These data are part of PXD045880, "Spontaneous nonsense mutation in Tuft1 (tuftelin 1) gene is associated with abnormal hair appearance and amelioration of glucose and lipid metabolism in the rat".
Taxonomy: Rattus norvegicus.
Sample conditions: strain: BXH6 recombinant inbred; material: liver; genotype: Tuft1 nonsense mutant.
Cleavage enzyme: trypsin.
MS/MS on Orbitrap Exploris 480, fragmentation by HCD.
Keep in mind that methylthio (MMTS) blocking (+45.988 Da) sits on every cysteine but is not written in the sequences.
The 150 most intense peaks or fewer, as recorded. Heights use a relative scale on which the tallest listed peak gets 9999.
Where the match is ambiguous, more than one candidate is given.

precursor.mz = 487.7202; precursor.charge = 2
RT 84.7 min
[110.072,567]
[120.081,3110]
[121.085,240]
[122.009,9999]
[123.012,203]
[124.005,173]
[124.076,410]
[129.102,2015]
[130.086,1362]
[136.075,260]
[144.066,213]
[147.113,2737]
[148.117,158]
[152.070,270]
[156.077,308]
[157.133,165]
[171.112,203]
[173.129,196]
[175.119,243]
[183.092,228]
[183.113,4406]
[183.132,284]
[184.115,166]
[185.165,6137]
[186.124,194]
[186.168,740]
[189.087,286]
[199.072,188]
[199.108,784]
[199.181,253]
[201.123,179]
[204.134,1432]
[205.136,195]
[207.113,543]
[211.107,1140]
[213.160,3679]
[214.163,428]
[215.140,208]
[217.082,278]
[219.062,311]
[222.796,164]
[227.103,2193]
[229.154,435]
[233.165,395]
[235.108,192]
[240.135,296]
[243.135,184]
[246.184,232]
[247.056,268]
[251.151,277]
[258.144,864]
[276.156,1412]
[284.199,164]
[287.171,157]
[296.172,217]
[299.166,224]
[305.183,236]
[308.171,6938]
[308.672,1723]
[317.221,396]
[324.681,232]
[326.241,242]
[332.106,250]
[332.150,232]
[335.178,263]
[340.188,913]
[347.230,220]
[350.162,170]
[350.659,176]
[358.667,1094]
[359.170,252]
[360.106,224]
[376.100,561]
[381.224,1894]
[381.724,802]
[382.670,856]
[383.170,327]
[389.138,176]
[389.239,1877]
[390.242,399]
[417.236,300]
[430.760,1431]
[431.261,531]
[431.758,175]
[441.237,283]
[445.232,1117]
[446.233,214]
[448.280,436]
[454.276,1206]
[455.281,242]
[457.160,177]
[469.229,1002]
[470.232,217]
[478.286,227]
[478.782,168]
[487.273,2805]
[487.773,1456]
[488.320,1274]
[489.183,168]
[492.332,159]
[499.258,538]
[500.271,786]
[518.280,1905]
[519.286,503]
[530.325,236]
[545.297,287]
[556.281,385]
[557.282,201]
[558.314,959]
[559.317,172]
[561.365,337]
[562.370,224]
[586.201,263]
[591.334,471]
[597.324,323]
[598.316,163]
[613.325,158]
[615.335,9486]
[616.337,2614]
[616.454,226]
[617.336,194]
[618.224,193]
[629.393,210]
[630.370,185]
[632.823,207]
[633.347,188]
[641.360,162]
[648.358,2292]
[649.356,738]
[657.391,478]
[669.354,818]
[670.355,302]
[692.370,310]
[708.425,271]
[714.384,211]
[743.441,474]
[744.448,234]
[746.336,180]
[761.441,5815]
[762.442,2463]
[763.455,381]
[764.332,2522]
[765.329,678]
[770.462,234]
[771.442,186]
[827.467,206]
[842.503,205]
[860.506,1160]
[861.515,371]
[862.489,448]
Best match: [-17.0265]-QVCPELEK - secure
PTMs: cyclisation to pyroglutamate on the N-terminus
Elemental formula: C41H67N9O14S2
Mass error: +1.0 ppm
Cleavages seen: 6 of 7
Neutral mass: 973.426 Da
Identified fragments:
615.335 y5+
308.171 y5++
183.113 a2+
147.113 y1+
616.337 y5+ isotope
764.332 y6+
129.102 y1-H2O+
518.280 y4+
389.239 y3+
308.672 y5++ isotope
276.156 y2+
130.086 y1-NH3+
211.107 b2+
469.229 internal PELE
340.188 internal PEL
258.144 y2-H2O+
382.670 y6++
500.271 y4-H2O+
765.329 y6+ isotope
376.100 internal CPE
519.286 y4+ isotope
390.242 y3+ isotope
383.170 y6++ isotope
597.324 y5-H2O+
586.201 b5+
332.106 a3+
299.166 y5-H2O++
360.106 b3+
470.232 internal PELE isotope
617.336 y5+ 2nd isotope
457.160 b4+
489.183 internal CPEL
184.115 a2+ isotope
148.117 y1+ isotope